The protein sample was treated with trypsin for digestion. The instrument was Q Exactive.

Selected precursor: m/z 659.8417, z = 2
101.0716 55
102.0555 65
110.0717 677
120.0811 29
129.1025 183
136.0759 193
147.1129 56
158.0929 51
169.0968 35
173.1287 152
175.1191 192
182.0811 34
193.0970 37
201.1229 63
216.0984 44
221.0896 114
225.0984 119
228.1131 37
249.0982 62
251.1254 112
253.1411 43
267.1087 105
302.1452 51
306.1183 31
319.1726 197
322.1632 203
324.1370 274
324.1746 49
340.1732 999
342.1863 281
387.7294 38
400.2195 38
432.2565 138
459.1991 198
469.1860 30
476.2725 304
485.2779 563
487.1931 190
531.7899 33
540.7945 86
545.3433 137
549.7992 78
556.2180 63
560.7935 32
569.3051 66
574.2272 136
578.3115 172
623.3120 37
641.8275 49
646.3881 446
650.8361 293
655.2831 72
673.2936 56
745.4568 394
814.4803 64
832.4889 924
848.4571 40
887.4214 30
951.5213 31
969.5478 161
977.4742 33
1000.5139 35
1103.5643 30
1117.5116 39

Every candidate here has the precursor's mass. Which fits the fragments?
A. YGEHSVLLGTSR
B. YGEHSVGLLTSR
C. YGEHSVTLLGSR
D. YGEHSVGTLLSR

C. Matching the b and y ions to the spectrum gives 12 for A, 12 for B, 17 for C and 12 for D.

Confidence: firm
Annotated peaks:
- imm. E, 102.0555
- imm. H, 110.0717
- imm. Y, 136.0759
- y1-NH3, 158.0929
- int VT-CO, 173.1287
- y1, 175.1191
- a2, 193.0970
- int VT, 201.1229
- b2, 221.0896
- int HS, 225.0984
- int EH-H2O, 249.0982
- int EH, 267.1087
- y3-NH3, 302.1452
- y3, 319.1726
- y4, 432.2565
- a4, 459.1991
- b4-H2O, 469.1860
- y9-H2O^2+, 476.2725
- y9^2+, 485.2779
- b4, 487.1931
- y10-H2O^2+, 540.7945
- y5, 545.3433
- y10^2+, 549.7992
- b5-H2O, 556.2180
- y11-H2O^2+, 569.3051
- b5, 574.2272
- y11^2+, 578.3115
- y6, 646.3881
- precursor-H2O^2+, 650.8361
- b6-H2O, 655.2831
- b6, 673.2936
- y7, 745.4568
- y8-H2O, 814.4803
- y8, 832.4889
- b8, 887.4214
- y9, 969.5478
- b9, 1000.5139